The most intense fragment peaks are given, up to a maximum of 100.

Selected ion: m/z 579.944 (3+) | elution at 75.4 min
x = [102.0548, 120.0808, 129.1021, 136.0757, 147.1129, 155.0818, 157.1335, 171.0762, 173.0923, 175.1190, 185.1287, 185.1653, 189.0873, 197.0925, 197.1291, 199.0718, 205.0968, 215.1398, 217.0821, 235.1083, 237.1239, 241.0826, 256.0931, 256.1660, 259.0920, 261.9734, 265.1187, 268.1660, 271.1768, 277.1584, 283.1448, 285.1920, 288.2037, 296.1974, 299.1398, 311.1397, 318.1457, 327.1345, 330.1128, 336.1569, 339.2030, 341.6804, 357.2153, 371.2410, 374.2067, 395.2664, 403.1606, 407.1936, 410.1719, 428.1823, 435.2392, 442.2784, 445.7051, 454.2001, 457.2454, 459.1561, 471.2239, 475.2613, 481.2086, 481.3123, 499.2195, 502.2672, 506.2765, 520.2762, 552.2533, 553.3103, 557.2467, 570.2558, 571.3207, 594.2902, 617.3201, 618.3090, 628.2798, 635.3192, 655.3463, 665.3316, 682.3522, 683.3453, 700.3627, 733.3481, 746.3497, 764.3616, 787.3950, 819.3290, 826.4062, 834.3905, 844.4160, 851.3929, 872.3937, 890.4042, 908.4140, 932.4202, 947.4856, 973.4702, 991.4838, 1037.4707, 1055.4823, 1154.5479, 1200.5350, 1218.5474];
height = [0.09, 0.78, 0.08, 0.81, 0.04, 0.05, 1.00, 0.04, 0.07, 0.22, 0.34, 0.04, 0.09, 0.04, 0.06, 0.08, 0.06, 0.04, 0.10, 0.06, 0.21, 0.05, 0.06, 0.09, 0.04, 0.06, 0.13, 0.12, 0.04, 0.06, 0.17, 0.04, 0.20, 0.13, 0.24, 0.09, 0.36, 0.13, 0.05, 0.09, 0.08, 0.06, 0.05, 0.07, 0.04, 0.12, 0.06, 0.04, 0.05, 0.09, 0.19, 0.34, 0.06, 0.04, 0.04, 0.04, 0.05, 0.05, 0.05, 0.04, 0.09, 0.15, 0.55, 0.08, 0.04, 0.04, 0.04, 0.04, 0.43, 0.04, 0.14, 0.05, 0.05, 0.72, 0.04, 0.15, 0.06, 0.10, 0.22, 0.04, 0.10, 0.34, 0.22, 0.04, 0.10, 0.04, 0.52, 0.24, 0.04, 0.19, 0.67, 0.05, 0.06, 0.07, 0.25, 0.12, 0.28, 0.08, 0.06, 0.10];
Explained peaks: 175.1190 y1 | 288.2037 y2 | 435.2392 y3 | 506.2765 y4 | 635.3192 y5 | 764.3616 y6 | 851.3929 y7 | 908.4140 y8 | 1055.4823 y9 | 1218.5474 y10 | 185.1287 b2 | 256.1660 b3 | 357.2153 b4 | 520.2762 b5 | 683.3453 b6 | 271.1768 y2-NH3 | 371.2410 y3-CH4SO | 442.2784 y4-CH4SO | 571.3207 y5-CH4SO | 700.3627 y6-CH4SO | 746.3497 y6-H2O | 787.3950 y7-CH4SO | 844.4160 y8-CH4SO | 890.4042 y8-H2O | 445.7051 y8-H2O 2+ | 991.4838 y9-CH4SO | 1037.4707 y9-H2O | 1154.5479 y10-CH4SO | 1200.5350 y10-H2O | 339.2030 b4-H2O | 502.2672 b5-H2O | 665.3316 b6-H2O | 157.1335 a2 | 655.3463 a6 | 155.0818 internal AT-H2O | 173.0923 internal AT | 189.0873 internal SE-CO | 199.0718 internal SE-H2O | 205.0968 internal FG | 217.0821 internal SE | 237.1239 internal TY-CO | 241.0826 internal EE-H2O | 259.0920 internal EE | 265.1187 internal TY | 283.1448 internal YF-CO | 299.1398 internal YY-CO | 311.1397 internal YF | 318.1457 internal ATY-H2O | 327.1345 internal YY | 336.1569 internal ATY | 410.1719 internal TYY-H2O | 428.1823 internal TYY | 499.2195 internal ATYY | 102.0548 E immonium | 120.0808 F immonium | 136.0757 Y immonium
Candidates, best first:
  ALATYYFGSEEAM(ox)IR (prob. 99%)
Modifications: oxidation on M13 | Theoretical neutral mass: 1736.8080 Da | Share of listed intensity explained: 83% | Bonds covered: 13 of 14 | Order not shown by the fragments: A1-L2

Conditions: Sample from Lathyrus oleraceus. Recorded for this sample: material: chloroplast membrane fraction; extract: sucrose gradient membrane fraction, in-gel tryptic digest. The digestion used trypsin. The instrument was Orbitrap Eclipse.